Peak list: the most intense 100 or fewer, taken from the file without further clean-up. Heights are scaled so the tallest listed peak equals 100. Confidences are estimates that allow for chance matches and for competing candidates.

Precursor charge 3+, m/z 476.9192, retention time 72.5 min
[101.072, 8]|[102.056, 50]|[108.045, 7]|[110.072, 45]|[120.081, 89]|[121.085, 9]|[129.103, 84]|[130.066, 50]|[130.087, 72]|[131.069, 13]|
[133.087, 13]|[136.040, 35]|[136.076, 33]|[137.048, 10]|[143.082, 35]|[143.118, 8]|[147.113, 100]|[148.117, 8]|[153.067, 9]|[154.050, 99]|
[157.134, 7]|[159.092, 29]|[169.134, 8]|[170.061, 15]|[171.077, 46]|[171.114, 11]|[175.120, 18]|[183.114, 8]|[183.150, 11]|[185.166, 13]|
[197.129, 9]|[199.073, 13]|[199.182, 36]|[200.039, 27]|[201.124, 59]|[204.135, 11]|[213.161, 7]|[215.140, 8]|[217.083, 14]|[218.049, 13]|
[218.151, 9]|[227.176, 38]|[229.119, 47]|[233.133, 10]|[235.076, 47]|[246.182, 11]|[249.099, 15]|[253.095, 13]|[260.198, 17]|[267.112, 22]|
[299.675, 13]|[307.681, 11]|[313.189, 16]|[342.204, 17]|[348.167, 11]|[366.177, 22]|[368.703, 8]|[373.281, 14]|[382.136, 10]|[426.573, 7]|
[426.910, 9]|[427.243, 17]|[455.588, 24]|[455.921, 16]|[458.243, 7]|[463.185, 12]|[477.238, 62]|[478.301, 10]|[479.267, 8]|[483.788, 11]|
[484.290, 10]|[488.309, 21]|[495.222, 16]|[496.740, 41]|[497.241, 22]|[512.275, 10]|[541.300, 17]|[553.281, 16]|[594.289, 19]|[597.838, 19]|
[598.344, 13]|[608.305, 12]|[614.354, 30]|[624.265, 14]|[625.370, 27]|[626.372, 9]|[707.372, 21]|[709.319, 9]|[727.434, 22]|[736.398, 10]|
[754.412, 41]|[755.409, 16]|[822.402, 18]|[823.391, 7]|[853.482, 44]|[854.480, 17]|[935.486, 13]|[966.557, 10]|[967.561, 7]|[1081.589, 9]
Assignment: SM(+15.99)LDIVEHDLLK
Estimated probability: 99%
PTMs: oxidation on M2 | Precursor mass error: +1.9 ppm | Share of listed intensity explained: 43% | Bond coverage: 10 of 11 | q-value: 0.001 | Protein: TATA-binding protein-associated factor 172 (BTAF1, O14981) | Protein positions: 1655-1666 | Order not shown by the fragments: S1-M2
Assignments: y1 = 147.113 | y2 = 260.198 | y3 = 373.281 | y4 = 488.309 | y5 = 625.370 | y5++ = 313.189 | y6 = 754.412 | y7 = 853.482 | y7++ = 427.243 | y8 = 966.557 | y8++ = 483.788 | y9 = 1081.589 | y9++ = 541.300 | y10++ = 597.838 | b2 = 235.076 | b4 = 463.185 | y1-H2O = 129.103 | y1-NH3 = 130.087 | y6-H2O = 736.398 | y6-H2O++ = 368.703 | b2-CH4SO = 171.077 | b5-CH4SO = 512.275 | precursor-CH4SO+++ = 455.588 | int(LDI) = 342.204 | int(VEH-H2O) = 348.167 | int(VEH) = 366.177 | int(EHD) = 382.136 | int(EHDL) = 495.222 | E immonium = 102.056 | H immonium = 110.072 | y1 isotope = 148.117 | precursor-CH4SO+++ isotope = 455.921 | y8++ isotope = 484.290 | y10++ isotope = 598.344 | y5 isotope = 626.372 | y6 isotope = 755.409 | y7 isotope = 854.480 | y8 isotope = 967.561

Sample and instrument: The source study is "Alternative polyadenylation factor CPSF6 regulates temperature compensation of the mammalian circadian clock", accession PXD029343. Sample origin: Homo sapiens. Experimental condition: strain: U-2 OS; material: cells. Digestion enzyme: trypsin. Run on Q Exactive HF, fragmented with HCD.